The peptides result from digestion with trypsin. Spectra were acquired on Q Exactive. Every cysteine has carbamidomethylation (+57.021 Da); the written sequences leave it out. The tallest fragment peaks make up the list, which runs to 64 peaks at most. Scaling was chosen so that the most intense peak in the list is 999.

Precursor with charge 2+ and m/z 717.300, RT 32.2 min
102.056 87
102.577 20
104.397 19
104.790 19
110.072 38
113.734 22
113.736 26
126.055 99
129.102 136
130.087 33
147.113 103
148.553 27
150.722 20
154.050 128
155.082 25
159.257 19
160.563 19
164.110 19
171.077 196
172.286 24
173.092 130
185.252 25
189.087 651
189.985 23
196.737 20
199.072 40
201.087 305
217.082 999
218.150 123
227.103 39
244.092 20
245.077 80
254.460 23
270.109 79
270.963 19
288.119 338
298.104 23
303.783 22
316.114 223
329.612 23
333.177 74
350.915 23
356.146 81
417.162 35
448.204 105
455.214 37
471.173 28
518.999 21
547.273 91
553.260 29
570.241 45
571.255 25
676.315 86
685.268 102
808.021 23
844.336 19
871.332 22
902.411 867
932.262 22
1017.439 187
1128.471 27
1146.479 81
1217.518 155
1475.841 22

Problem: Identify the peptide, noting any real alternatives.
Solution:
1. SEAEDPEEVDDAK (high, 99%)

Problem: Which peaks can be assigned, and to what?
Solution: 217.082 = b(2); 902.411 = y(8); 189.087 = a(2); 288.119 = b(3); 201.087 = internal EA; 316.114 = internal AED; 1017.439 = y(9); 1217.518 = y(11); 129.102 = y(1)-H2O; 173.092 = internal EA-CO; 218.150 = y(2); 448.204 = y(4); 147.113 = y(1); 685.268 = internal PEEVDD; 547.273 = y(5); 102.056 = E immonium; 676.315 = y(6); 1146.479 = y(10); 356.146 = internal PEE; 245.077 = internal ED; 270.109 = b(3)-H2O; 333.177 = y(3); 570.241 = internal PEEVD; 199.072 = b(2)-H2O; 227.103 = internal PE; 455.214 = internal PEEV; 417.162 = b(4); 130.087 = y(1)-NH3; 471.173 = internal EDPE; 1128.471 = y(10)-H2O; 298.104 = internal AED-H2O

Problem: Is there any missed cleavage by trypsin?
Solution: There are none.

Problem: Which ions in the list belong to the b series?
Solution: b2, b3 and b4.

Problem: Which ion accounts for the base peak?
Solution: The m/z 217.082 peak is b(2), meaning the first 2 residues (SE), charge 1+.

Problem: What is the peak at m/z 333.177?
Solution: You are looking at y(3) at m/z 333.177, which corresponds to the last 3 residues (DAK), charge 1+.